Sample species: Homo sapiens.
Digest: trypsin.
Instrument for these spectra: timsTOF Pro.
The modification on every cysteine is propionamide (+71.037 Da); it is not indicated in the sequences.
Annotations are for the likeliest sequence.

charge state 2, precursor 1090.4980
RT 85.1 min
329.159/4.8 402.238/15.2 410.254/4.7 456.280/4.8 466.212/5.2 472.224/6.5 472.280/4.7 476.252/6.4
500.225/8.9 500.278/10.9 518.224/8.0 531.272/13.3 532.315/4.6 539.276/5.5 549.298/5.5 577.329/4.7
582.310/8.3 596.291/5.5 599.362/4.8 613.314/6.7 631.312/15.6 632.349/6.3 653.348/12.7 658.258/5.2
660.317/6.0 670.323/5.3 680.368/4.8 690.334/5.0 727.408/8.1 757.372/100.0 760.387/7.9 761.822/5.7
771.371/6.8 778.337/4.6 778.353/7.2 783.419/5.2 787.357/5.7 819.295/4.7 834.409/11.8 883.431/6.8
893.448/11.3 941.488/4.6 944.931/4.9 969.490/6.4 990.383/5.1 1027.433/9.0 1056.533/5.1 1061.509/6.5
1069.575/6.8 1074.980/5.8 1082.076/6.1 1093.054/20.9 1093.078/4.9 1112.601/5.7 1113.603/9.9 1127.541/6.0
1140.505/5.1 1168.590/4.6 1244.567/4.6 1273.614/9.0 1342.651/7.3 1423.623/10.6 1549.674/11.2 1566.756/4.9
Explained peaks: 402.238 -> y4; 531.272 -> y5; 660.317 -> y6; 757.372 -> y7; 941.488 -> y9; 1056.533 -> y10; 1127.541 -> y11; 1549.674 -> y15; 518.224 -> b5; 631.312 -> b6; 778.353 -> b7; 1423.623 -> b14; 500.225 -> b5-H2O
Assignment: N[Deamidated]GMTLLM[Oxidation]MGSADALPEEPSAK
Conf.: 0.65
Not ruled out: N[Deamidated]GMTLLMM[Oxidation]GSADALPEEPSAK (0.30)
From protein: Ubiquitin carboxyl-terminal hydrolase 14 (USP14, P54578)
Residues: 65-85
Neutral mass: 2178.981 Da